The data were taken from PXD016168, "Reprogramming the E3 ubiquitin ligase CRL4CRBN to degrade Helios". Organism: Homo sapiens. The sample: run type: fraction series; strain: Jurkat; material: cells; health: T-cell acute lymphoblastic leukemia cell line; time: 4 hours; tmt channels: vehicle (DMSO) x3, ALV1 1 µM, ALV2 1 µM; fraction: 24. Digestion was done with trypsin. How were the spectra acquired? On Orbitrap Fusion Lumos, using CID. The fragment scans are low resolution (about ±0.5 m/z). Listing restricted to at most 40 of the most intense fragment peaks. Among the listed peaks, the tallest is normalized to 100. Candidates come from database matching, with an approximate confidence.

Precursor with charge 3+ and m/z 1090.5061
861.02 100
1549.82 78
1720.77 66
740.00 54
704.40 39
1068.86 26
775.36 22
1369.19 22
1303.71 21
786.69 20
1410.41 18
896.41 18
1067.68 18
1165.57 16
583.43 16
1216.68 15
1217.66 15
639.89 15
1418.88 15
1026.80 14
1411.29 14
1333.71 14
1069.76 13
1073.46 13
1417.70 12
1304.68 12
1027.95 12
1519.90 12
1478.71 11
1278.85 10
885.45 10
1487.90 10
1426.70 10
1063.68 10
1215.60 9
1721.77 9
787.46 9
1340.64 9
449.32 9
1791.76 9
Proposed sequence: [+229.1629]-HFQSYC[+57.0215]LLEAAPGPEGFGLC[+57.0215]AMAN[+0.9840]GEGR
Match confidence: 85%
Close rivals: none of these - 15%
Calculated monoisotopic mass: 3268.4943 Da | Intensity explained: 65% | Cleavages seen: 11 of 27 | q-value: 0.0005 | Source protein: tRNA (34-2'-O)-methyltransferase regulator WDR6 (WDR6, Q9NNW5) | Protein positions: 389-416 | Organism: Homo sapiens | Observed mass: 3268.496 Da | Stretches of unproven order: H1-L7, P12-E15, G16-F17, G18-M22, G25-E26, G27-R28
Peak identities:
861.02 100 "y17²⁺"
1549.82 78 "b11"
1720.77 66 "y17"
740.00 54 "b10²⁺"
704.40 39 "b9²⁺"
1068.86 26 "n/a"
775.36 22 "n/a"
1369.19 22 "b23²⁺"
1303.71 21 "n/a"
786.69 20 "n/a"
1410.41 18 "n/a"
896.41 18 "y18²⁺"
1067.68 18 "b17²⁺"
1165.57 16 "b7"
583.43 16 "b7²⁺"
1216.68 15 "n/a"
1217.66 15 "n/a"
639.89 15 "b8²⁺"
1418.88 15 "n/a"
1026.80 14 "n/a"
1411.29 14 "n/a"
1333.71 14 "b22²⁺"
1069.76 13 "n/a"
1073.46 13 "n/a"
1417.70 12 "b24-H2O²⁺"
1304.68 12 "n/a"
1027.95 12 "n/a"
1519.90 12 "b26²⁺"
1478.71 11 "b10"
1278.85 10 "b8"
885.45 10 "n/a"
1487.90 10 "n/a"
1426.70 10 "b24²⁺"
1063.68 10 "n/a"
1215.60 9 "n/a"
1721.77 9 "y17 M+1"
787.46 9 "n/a"
1340.64 9 "y13"
449.32 9 "n/a"
1791.76 9 "y18"